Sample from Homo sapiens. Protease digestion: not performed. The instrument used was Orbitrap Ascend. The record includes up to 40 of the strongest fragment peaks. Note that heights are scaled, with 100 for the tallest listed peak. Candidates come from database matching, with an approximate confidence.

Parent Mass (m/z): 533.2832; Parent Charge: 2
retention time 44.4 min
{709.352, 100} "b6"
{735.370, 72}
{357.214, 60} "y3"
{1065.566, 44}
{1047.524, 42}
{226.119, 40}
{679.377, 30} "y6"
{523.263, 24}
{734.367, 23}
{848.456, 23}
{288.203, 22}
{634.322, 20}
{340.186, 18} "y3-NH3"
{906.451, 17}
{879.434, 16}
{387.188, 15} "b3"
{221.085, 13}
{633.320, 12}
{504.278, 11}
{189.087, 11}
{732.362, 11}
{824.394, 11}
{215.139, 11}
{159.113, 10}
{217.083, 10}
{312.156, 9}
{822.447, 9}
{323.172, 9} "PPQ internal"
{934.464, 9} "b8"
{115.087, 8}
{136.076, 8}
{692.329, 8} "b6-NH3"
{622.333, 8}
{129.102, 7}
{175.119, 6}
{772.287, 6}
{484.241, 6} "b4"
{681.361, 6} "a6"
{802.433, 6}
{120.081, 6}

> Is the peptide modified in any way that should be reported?
No modifications to list.

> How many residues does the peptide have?
A total of 9 residues.

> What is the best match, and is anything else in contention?
KEEPPQPQL
Certainty: confident, 99%
Next best: none close

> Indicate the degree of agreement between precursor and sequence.
Calc. m/z 533.2824, error +1.5 ppm.

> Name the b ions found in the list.
b3, b4, b6 and b8.